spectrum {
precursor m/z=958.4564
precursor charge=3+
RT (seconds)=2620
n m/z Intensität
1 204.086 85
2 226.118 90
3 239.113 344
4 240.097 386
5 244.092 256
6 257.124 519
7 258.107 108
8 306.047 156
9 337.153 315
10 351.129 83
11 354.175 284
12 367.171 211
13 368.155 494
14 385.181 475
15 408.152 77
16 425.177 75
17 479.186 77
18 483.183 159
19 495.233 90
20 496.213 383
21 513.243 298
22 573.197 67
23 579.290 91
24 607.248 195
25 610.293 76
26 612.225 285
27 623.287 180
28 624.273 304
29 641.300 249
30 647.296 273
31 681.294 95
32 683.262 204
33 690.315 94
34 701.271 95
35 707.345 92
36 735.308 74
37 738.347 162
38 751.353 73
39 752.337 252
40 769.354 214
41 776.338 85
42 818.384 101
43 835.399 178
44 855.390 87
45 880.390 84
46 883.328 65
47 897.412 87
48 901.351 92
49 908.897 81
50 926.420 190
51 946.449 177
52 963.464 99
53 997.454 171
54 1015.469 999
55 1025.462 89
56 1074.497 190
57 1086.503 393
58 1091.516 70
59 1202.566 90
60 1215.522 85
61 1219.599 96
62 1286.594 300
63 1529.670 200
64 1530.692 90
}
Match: QPQPQQQQQQQQQQQQQQQQQGLG [0.90]
Formula: C115H185N43O44; Theoretical neutral mass: 2872.3561 Da; Error: -3.0 ppm; Matched intensity: 17%; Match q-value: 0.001; Protein: Bassoon presynaptic cytomatrix protein (BSN, F7G7A7); Residues: 3559-3582; Protein's organism: Macaca mulatta; Cleavage: one end was not made by the enzyme
Interpreted peaks:
b(2) 226.12
b(3)-NH3 337.15
b(3) 354.18
b(5) 579.29
b(6)-NH3 690.32
b(6) 707.35
b(7)-NH3 818.38
b(7) 835.40
b(8)-NH3 946.45
b(8) 963.46
y(9)-NH3 997.45
b(9)-NH3 1074.50
b(9) 1091.52
b(10)-NH3 1202.57

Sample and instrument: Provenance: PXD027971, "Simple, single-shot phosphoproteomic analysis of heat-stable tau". The study's record names Macaca mulatta and Rattus norvegicus. The sample: material: dorsolateral prefrontal cortex; time: 19.5 years of age; age group: aged, low tau phosphorylation; extract: heat-stable fraction, TiO2 phosphopeptide enrichment. Cleavage enzyme: trypsin. Tandem mass spectra were obtained on Q Exactive.